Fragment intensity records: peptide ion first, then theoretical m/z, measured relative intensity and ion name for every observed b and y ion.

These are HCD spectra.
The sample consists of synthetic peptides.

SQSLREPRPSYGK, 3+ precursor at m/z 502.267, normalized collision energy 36
147.1128	340	y1
204.1343	290	y2
216.0979	240	b2
303.1299	60	b3
367.1976	70	y3
402.7218	999	y7 2+
416.2140	30	b4
454.2296	40	y4
467.2431	20	y8 2+
477.7594	170	b8 2+
526.2858	40	b9 2+
551.2824	180	y5
569.8018	220	b10 2+
572.3151	360	b5
601.8356	20	y10 2+
645.3517	390	y11 2+
651.3335	130	b11 2+
679.8442	569	b12 2+
701.3577	809	b6
707.3835	30	y6
709.3810	50	y12 2+
804.4363	90	y7
933.4789	20	y8
1138.5963	20	b10

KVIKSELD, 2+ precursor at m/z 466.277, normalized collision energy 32
134.0448	324	y1
228.1707	108	b2
247.1288	351	y2
341.2547	270	b3
343.2158	81	b6 2+
399.7578	108	b7 2+
469.3497	81	b4
591.2985	567	y5
685.4243	189	b6
704.3825	999	y6
803.4509	432	y7

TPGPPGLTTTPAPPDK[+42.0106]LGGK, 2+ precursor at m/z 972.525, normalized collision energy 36
147.1128	50	y1
199.1077	40	b2
204.1343	60	y2
256.1292	60	b3
261.1557	210	y3
353.1819	50	b4
374.2398	120	y4
507.2562	20	b6
544.3453	150	y5
620.3402	60	b7
659.3723	50	y6
721.3879	40	b8
756.4250	120	y7
822.4356	30	b9
844.9645	110	y17 2+
853.4778	999	y8
923.4833	30	b10
924.5149	40	y9
1021.5677	260	y10
1091.5731	70	b12
1122.6154	70	y11
1223.6631	40	y12
1324.7107	50	y13
1437.7948	10	y14
1591.8690	40	y16

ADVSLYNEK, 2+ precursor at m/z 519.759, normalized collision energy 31
147.1128	40	y1
187.0713	260	b2
276.1554	80	y2
286.1397	80	b3
373.1718	130	b4
390.1983	210	y3
426.7267	10	y7 2+
553.2617	390	y4
649.3192	10	b6
666.3457	330	y5
753.3777	999	y6
763.3621	10	b7
852.4462	270	y7
967.4731	80	y8

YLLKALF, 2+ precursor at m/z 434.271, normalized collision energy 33
166.0863	999	y1
277.1547	500	b2
279.1703	140	y2
296.1969	90	y5 2+
350.2074	50	y3
390.2387	80	b3
478.3024	559	y4
518.3337	50	b4
589.3708	280	b5
591.3865	859	y5
702.4549	80	b6
704.4705	140	y6

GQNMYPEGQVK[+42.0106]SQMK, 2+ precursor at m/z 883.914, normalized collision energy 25
186.0873	40	b2
278.1533	20	y2
300.1302	110	b3
431.1707	90	b4
493.2439	50	y4
587.3002	70	y10 2+
594.2341	160	b5
663.3494	40	y5
668.8319	60	y11 2+
762.4178	30	y6
791.3736	20	y13 2+
890.4764	20	y7
947.4979	50	y8
1076.5405	30	y9
1173.5933	999	y10
1336.6566	180	y11
1467.6970	40	y12